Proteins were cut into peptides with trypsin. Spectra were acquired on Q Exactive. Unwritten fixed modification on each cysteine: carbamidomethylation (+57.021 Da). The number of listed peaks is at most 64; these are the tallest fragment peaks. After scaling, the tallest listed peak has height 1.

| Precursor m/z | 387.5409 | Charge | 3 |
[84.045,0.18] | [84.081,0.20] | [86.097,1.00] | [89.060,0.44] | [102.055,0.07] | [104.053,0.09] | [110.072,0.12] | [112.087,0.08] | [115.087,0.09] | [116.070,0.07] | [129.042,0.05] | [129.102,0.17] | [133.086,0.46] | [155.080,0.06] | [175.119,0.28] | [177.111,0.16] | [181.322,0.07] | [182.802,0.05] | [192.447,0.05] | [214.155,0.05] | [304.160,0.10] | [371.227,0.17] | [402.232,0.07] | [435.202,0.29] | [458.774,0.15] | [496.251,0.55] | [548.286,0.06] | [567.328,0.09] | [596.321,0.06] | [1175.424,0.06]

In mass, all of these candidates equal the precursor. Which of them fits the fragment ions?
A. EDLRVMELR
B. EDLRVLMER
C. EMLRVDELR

Answer: B
The b and y ions that match come to 4 for A, 6 for B and 1 for C.

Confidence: firm, 99%
Annotation: y(1) = 175.119; y(2) = 304.160; y(3) = 435.202; y(4) = 548.286; y(6)^2 = 402.232; y(7)^2 = 458.774; b(4)-H2O = 496.251; a(1) = 102.055; imm E-H2O = 84.045; imm L/I = 86.097; imm M = 104.053; imm R-NH3 = 112.087